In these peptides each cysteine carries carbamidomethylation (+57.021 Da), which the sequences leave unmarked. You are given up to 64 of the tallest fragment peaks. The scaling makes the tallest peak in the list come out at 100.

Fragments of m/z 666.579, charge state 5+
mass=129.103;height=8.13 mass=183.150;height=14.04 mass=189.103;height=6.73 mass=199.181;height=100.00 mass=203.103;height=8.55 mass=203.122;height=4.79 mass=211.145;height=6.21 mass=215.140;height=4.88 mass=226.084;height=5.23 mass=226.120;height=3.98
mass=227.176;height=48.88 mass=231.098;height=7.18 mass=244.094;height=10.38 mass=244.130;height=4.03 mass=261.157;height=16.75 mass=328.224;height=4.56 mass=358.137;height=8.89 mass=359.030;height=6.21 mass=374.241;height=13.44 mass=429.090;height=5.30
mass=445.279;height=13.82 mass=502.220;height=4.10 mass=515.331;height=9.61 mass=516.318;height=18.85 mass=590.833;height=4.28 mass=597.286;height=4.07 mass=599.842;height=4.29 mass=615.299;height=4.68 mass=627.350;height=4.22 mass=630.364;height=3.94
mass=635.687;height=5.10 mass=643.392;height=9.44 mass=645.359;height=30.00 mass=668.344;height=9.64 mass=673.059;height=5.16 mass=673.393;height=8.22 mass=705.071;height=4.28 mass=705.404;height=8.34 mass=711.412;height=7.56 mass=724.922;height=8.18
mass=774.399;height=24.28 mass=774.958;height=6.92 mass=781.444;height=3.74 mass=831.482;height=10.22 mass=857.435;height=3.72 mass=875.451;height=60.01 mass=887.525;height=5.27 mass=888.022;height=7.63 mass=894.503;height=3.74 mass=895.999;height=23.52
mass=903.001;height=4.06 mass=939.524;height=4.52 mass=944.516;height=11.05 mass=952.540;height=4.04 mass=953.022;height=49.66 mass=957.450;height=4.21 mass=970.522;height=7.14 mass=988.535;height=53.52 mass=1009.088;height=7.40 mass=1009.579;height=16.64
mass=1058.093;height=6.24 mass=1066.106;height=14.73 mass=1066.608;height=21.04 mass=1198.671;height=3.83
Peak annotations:
- 261.157: y2 +NK
- 374.241: y3 +L
- 445.279: y4 +A
- 516.318: y5 +A
- 645.359: y6 +E
- 774.399: y7 +E
- 875.451: y8 +T
- 988.535: y9 +L
- 1198.671: y11 +PL
- 599.842: y11++
- 227.176: b2 +II
- 328.224: b3 +T
- 894.503: b8
- 1009.088: b18++
- 673.059: b18+++
- 1066.106: b19++ +N
- 129.103: y1-H2O
- 244.130: y2-NH3
- 627.350: y6-H2O
- 857.435: y8-H2O
- 970.522: y9-H2O
- 590.833: y11-H2O++
- 199.181: a2
- 183.150: internal PL-CO
- 203.103: internal TT
- 211.145: internal PL
- 215.140: internal IT
- 226.084: internal NE-H2O
- 231.098: internal TE
- 244.094: internal NE
- 358.137: internal NEN
- 673.393: b18+++ M+1
- 1066.608: b19++ M+1
Best candidate: IITTTNLHPVKIVMLVNENPLLTEEAALNK [probable, 90%]
Chemical formula: C149H254N38O45S
Calculated monoisotopic mass: 3327.8476 Da
Species: Homo sapiens

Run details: This one is from Homo sapiens. The protease here was trypsin. Frag. method: HCD.